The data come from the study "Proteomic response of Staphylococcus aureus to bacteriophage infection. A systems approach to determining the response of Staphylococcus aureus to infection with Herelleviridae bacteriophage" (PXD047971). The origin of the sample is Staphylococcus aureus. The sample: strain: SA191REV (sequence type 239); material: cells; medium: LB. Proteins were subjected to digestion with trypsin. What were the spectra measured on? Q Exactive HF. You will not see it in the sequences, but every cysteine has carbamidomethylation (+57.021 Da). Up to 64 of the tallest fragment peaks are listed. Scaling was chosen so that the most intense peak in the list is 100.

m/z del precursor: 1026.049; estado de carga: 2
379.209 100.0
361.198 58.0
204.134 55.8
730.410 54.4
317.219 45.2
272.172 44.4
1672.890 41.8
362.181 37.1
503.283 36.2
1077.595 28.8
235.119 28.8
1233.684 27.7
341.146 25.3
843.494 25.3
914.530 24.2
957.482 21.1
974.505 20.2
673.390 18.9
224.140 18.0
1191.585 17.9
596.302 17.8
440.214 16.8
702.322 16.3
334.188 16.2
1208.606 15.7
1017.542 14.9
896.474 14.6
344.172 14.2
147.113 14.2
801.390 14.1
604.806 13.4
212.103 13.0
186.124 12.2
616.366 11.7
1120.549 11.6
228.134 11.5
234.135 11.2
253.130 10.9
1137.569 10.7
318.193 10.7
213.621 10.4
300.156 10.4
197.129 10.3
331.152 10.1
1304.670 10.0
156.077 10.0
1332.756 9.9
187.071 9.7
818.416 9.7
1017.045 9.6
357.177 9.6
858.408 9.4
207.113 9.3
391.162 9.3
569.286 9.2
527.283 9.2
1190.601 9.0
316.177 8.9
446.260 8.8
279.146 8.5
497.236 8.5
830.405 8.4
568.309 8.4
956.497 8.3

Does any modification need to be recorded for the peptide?
Nope.

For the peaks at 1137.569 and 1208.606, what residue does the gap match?
Gap of 71.037 observed, consistent with residue mass 71.037 for alanine (A).

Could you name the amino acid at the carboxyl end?
The residue is lysine (K).

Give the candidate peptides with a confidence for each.
- QLHPNEVGVYALGGLGEIGK | 99%

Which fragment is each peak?
y_1 (147.11), y_2-H2O (186.12), GE internal (187.07), y_2 (204.13), PN internal (212.10), b_2-H2O (224.14), LGG internal (228.13), HP internal (235.12), LGE internal (300.16), y_3 (317.22), PNE internal (341.15), GLGE internal (357.18), b_3-H2O (361.20), b_3-NH3 (362.18), b_3 (379.21), PNEV internal (440.21), y_4 (446.26), PNEVG internal (497.24), y_5 (503.28), b_10++ (569.29), PNEVGV internal (596.30), b_11++ (604.81), y_6 (616.37), y_7 (673.39), b_6-NH3 (702.32), y_8 (730.41), b_7-NH3 (801.39), b_7 (818.42), y_9 (843.49), b_8-NH3 (858.41), y_18-H2O++ (896.47), y_10 (914.53), b_9-H2O (956.50), b_9-NH3 (957.48), b_9 (974.51), parent-H2O++ (1017.05), parent-NH3++ (1017.54), y_11 (1077.60), b_10-NH3 (1120.55), b_10 (1137.57), b_11-H2O (1190.60), b_11-NH3 (1191.59), b_11 (1208.61), y_13 (1233.68), b_12-NH3 (1304.67), y_14 (1332.76), y_17 (1672.89)

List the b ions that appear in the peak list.
b3, b7, b9, b10 and b11.

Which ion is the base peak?
m/z 379.209 is due to b_3, that is, the first 3 residues (QLH), charge 1+.